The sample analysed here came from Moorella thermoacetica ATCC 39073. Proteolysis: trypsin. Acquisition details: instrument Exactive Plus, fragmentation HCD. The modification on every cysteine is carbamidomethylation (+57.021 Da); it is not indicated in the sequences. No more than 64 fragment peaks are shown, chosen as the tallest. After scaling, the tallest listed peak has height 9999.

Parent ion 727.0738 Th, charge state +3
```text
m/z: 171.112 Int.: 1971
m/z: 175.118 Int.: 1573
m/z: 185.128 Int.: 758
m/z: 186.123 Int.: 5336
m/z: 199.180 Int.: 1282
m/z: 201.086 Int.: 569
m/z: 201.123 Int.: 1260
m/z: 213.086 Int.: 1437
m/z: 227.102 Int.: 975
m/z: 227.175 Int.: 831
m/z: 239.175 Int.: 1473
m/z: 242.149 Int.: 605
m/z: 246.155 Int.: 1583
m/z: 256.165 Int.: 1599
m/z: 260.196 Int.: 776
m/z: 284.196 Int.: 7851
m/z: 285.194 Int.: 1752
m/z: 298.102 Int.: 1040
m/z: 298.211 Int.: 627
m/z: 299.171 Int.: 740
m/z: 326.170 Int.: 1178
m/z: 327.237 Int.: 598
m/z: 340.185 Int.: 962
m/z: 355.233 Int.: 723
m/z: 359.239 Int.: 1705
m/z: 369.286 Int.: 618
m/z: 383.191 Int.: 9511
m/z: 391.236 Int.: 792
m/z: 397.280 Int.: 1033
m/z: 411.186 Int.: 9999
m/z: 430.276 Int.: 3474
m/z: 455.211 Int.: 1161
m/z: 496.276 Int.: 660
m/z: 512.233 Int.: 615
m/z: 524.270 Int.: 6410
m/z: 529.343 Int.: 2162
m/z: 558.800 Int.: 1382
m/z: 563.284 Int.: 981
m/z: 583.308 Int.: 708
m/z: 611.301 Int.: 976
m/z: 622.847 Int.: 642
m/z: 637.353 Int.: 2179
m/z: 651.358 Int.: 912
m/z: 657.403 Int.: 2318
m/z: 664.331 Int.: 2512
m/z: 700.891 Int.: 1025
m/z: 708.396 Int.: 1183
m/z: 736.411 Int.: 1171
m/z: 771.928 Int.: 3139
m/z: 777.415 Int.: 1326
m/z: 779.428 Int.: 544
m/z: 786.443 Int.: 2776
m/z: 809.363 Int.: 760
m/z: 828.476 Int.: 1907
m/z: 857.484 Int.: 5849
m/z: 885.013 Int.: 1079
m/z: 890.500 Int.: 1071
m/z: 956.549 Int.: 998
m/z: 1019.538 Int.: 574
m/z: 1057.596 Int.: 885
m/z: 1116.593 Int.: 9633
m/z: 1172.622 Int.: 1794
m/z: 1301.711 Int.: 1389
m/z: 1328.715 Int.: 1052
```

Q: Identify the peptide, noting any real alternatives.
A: [Gln->pyro-Glu]-QADILIAAVGKPELITGDMIK, 99%

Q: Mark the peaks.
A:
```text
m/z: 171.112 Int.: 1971 internal AV
m/z: 175.118 Int.: 1573 ?
m/z: 185.128 Int.: 758 internal IA
m/z: 186.123 Int.: 5336 internal GK
m/z: 199.180 Int.: 1282 internal IL-CO
m/z: 201.086 Int.: 569 ?
m/z: 201.123 Int.: 1260 ?
m/z: 213.086 Int.: 1437 ?
m/z: 227.102 Int.: 975 internal PE
m/z: 227.175 Int.: 831 internal IL
m/z: 239.175 Int.: 1473 ?
m/z: 242.149 Int.: 605 internal AAV
m/z: 246.155 Int.: 1583 ?
m/z: 256.165 Int.: 1599 internal IAA
m/z: 260.196 Int.: 776 y(2)
m/z: 284.196 Int.: 7851 ?
m/z: 285.194 Int.: 1752 ?
m/z: 298.102 Int.: 1040 b(3)
m/z: 298.211 Int.: 627 internal LIA
m/z: 299.171 Int.: 740 internal AAVG
m/z: 326.170 Int.: 1178 ?
m/z: 327.237 Int.: 598 ?
m/z: 340.185 Int.: 962 internal PEL
m/z: 355.233 Int.: 723 internal IAAV
m/z: 359.239 Int.: 1705 ?
m/z: 369.286 Int.: 618 ?
m/z: 383.191 Int.: 9511 a(4)
m/z: 391.236 Int.: 792 y(3)
m/z: 397.280 Int.: 1033 ?
m/z: 411.186 Int.: 9999 b(4)
m/z: 430.276 Int.: 3474 ?
m/z: 455.211 Int.: 1161 ?
m/z: 496.276 Int.: 660 a(5)
m/z: 512.233 Int.: 615 ?
m/z: 524.270 Int.: 6410 b(5)
m/z: 529.343 Int.: 2162 ?
m/z: 558.800 Int.: 1382 y(10)²⁺
m/z: 563.284 Int.: 981 y(5)
m/z: 583.308 Int.: 708 ?
m/z: 611.301 Int.: 976 ?
m/z: 622.847 Int.: 642 y(11)²⁺
m/z: 637.353 Int.: 2179 b(6)
m/z: 651.358 Int.: 912 y(12)²⁺
m/z: 657.403 Int.: 2318 ?
m/z: 664.331 Int.: 2512 y(6)
m/z: 700.891 Int.: 1025 y(13)²⁺
m/z: 708.396 Int.: 1183 b(7)
m/z: 736.411 Int.: 1171 y(14)²⁺
m/z: 771.928 Int.: 3139 y(15)²⁺
m/z: 777.415 Int.: 1326 y(7)
m/z: 779.428 Int.: 544 b(8)
m/z: 786.443 Int.: 2776 ?
m/z: 809.363 Int.: 760 ?
m/z: 828.476 Int.: 1907 y(16)²⁺
m/z: 857.484 Int.: 5849 ?
m/z: 885.013 Int.: 1079 y(17)²⁺
m/z: 890.500 Int.: 1071 y(8)
m/z: 956.549 Int.: 998 ?
m/z: 1019.538 Int.: 574 y(9)
m/z: 1057.596 Int.: 885 ?
m/z: 1116.593 Int.: 9633 y(10)
m/z: 1172.622 Int.: 1794 ?
m/z: 1301.711 Int.: 1389 y(12)
m/z: 1328.715 Int.: 1052 ?
```

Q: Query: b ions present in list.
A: b3, b4, b5, b6, b7 and b8.